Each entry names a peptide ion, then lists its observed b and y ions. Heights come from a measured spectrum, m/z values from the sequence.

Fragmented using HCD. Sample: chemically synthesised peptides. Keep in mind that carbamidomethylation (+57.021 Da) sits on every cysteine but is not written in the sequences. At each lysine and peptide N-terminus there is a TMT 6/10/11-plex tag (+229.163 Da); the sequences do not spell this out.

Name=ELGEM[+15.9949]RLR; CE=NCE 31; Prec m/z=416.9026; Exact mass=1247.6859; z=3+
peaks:
175.119: I = 47 [y1]
222.656: I = 8 [y3²⁺]
288.203: I = 16 [y2]
296.173: I = 45 [y4²⁺]
359.213: I = 51 [b1]
389.205: I = 2 [y6²⁺]
444.304: I = 6 [y3]
445.747: I = 6 [y7²⁺]
472.297: I = 29 [b2]
481.252: I = 12 [b6²⁺]
529.318: I = 53 [b3]
537.794: I = 6 [b7²⁺]
658.361: I = 100 [b4]
END

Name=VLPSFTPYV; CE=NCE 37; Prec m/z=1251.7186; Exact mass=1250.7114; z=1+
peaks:
281.150: I = 7 [y2]
329.239: I = 100 [b1]
378.202: I = 10 [y3]
442.323: I = 71 [b2]
479.250: I = 2 [y4]
539.375: I = 3 [b3]
626.407: I = 16 [b4]
773.476: I = 10 [b5]
874.524: I = 4 [b6]
END

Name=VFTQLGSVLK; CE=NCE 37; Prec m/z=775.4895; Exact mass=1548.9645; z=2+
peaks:
329.239: I = 100 [b1]
376.276: I = 80 [y1]
476.307: I = 53 [b2]
489.360: I = 56 [y2]
577.355: I = 37 [b3]
588.428: I = 20 [y3]
675.460: I = 23 [y4]
705.413: I = 67 [b4]
732.482: I = 82 [y5]
818.497: I = 38 [b5]
845.566: I = 45 [y6]
875.519: I = 20 [b6]
962.551: I = 28 [b7]
973.624: I = 19 [y7]
1061.619: I = 19 [b8]
1074.672: I = 29 [y8]
1174.703: I = 18 [b9]
1221.740: I = 42 [y9]
END

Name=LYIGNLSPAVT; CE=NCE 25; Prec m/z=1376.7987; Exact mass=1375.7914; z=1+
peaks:
343.254: I = 14 [b1]
387.224: I = 14 [y4]
474.256: I = 5 [y5]
506.318: I = 20 [b2]
619.402: I = 40 [b3]
676.423: I = 14 [b4]
790.466: I = 28 [b5]
871.488: I = 3 [y9]
903.550: I = 63 [b6]
990.582: I = 100 [b7]
1034.552: I = 3 [y10]
1158.672: I = 7 [b9]
1257.740: I = 15 [b10]
END

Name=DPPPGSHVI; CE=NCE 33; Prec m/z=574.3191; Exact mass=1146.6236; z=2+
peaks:
132.102: I = 2 [y1]
231.170: I = 4 [y2]
345.197: I = 40 [b1]
368.229: I = 6 [y3]
442.250: I = 5 [b2]
459.238: I = 100 [b7²⁺]
508.772: I = 43 [b8²⁺]
609.336: I = 2 [y6]
693.377: I = 7 [b5]
706.388: I = 4 [y7]
780.409: I = 46 [b6]
803.441: I = 13 [y8]
917.468: I = 3 [b7]
END

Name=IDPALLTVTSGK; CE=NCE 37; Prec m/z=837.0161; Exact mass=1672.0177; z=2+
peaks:
343.254: I = 19 [b1]
376.276: I = 8 [y1]
433.297: I = 10 [y2]
458.281: I = 100 [b2]
520.329: I = 14 [y3]
555.334: I = 3 [b3]
621.377: I = 22 [y4]
626.371: I = 12 [b4]
720.445: I = 11 [y5]
739.455: I = 16 [b5]
821.493: I = 20 [y6]
852.539: I = 10 [b6]
934.577: I = 13 [y7]
953.587: I = 6 [b7]
1047.661: I = 6 [y8]
1052.655: I = 3 [b8]
1118.698: I = 2 [y9]
1153.703: I = 3 [b9]
1215.751: I = 38 [y10]
1330.778: I = 8 [y11]
END

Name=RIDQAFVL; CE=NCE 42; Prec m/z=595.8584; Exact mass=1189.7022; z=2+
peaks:
132.102: I = 18 [y1]
231.170: I = 26 [y2]
371.724: I = 100 [b4²⁺]
378.239: I = 3 [y3]
386.271: I = 21 [b1]
407.243: I = 74 [b5²⁺]
480.777: I = 34 [b6²⁺]
499.355: I = 5 [b2]
614.382: I = 63 [b3]
742.441: I = 29 [b4]
813.478: I = 34 [b5]
960.546: I = 11 [b6]
END